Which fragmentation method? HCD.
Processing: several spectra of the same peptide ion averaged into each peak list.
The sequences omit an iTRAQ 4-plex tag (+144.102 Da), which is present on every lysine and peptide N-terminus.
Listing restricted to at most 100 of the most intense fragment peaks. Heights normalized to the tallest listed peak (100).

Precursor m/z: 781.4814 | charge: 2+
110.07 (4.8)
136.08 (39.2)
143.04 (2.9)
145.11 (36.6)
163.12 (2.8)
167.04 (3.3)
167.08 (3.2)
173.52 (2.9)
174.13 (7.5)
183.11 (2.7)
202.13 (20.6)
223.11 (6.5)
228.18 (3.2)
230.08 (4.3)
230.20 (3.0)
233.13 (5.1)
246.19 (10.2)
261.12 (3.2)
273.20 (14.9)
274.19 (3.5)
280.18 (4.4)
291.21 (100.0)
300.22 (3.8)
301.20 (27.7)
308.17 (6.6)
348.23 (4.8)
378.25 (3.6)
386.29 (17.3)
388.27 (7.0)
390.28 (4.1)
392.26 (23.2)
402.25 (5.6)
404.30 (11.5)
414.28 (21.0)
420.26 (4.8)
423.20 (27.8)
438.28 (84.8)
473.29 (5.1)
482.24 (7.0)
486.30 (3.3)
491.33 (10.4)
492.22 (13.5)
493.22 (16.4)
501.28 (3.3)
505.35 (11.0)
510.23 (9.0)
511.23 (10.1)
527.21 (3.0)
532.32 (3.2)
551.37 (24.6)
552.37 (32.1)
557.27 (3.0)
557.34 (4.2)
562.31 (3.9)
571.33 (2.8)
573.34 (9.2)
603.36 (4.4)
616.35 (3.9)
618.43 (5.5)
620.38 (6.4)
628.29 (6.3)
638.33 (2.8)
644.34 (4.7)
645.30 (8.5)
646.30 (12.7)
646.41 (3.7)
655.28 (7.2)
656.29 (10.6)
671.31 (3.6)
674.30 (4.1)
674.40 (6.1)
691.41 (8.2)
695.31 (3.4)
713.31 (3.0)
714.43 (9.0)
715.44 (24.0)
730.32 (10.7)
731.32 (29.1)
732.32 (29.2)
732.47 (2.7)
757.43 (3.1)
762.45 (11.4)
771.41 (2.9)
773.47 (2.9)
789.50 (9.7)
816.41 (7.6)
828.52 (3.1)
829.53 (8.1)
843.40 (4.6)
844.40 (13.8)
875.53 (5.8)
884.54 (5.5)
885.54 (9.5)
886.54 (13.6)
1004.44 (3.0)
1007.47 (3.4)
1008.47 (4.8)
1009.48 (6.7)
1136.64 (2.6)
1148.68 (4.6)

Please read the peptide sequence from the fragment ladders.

Converting the precursor at m/z 781.4814 (2+) to neutral mass gives 1560.948 Da.

y ions, from the C-terminus, starting at water plus a proton (19.018):
y1 291.21: +272.19 = K(+144.10)
y2 392.26: +101.05 = T
y3 505.35: +113.09 = L/I
y4 618.43: +113.08 = L/I
y5 732.47: +114.04 = N
y6 789.50: +57.03 = G
y(n) 1148.68: +359.18 = a gap, left open
End of the y ladder to MH+: 413.28 = a gap that could be L/I + R, after taking off the terminal +144.10

For the b series, read from the N-terminus and start from a proton (1.007):
b1 202.13: +201.12 = G with the terminal +144.10
b2 301.20: +99.07 = V
b3 414.28: +113.08 = L/I
b5 674.40: +260.12 = a gap that could be L/I + M(+15.99), or P + Y
b6 773.47: +99.07 = V

Reading, N- to C-terminus: GVL[260.12]VGNLLTK (unresolved stretches are given as masses). Mass does not tell L from I, so L stands for either.

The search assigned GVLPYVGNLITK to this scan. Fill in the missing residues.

Gap 260.12 -> PY (260.116)
Its calculated mass is 1560.948 Da, and the precursor gives 1560.948.

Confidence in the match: 99%
Fragment annotation: 291.21 y1 +K, 392.26 y2 +T, 505.35 y3 +I, 618.43 y4 +L, 732.47 y5 +N, 789.50 y6 +G, 1148.68 y9 +PYV, 202.13 b1 +G, 301.20 b2 +V, 414.28 b3 +L, 674.40 b5 +PY, 773.47 b6 +V, 274.19 y1-NH3, 273.20 a2, 386.29 a3, 646.41 a5, 644.34 internal-PYVGNL, 136.08 immonium Y, 145.11 tag ion